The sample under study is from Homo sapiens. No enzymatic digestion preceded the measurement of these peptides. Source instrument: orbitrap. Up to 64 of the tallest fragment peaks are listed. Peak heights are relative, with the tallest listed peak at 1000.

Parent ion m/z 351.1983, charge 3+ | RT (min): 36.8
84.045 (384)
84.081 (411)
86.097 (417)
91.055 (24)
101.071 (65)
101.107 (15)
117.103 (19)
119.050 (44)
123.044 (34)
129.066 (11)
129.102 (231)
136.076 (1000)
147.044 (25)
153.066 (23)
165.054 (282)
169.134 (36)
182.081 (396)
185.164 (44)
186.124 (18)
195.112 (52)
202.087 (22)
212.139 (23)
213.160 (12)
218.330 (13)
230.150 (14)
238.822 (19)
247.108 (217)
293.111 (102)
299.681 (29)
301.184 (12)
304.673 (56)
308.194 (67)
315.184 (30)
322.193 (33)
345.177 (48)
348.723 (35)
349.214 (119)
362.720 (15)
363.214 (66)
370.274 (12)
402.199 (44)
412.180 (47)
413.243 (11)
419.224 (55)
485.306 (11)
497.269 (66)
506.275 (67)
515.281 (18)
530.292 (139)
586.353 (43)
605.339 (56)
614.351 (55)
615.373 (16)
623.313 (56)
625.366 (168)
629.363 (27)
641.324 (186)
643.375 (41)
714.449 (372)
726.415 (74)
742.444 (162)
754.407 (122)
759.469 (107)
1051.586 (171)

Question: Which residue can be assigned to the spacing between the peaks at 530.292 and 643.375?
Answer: Subtraction gives 113.083, which matches the residue mass of leucine or isoleucine (L/I) (113.084).

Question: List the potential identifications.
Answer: KTDGKIVQY
Match probability: 0.99

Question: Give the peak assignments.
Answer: 136.076 immonium Y; 86.097 immonium L/I; 84.081 immonium K-NH3; 182.081 y1; 84.045 immonium Q-NH3; 714.449 a7; 625.366 b6-H2O; 742.444 b7; 530.292 b5; 293.111 y2-NH3; 363.214 b7-NH3^2+; 101.071 immonium Q; 345.177 b3; 402.199 b4; 185.164 internal-IV-CO; 643.375 b6; 322.193 b6^2+; 212.139 b2-H2O; 186.124 internal-GK; 101.107 a1; 362.720 b7-H2O^2+; 230.150 b2; 213.160 internal-IV

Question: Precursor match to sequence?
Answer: theoretical_mz=351.1976; error=+2.0 ppm.

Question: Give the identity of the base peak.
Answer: The ion at m/z 136.076 is immonium Y, corresponding to the immonium ion of tyrosine.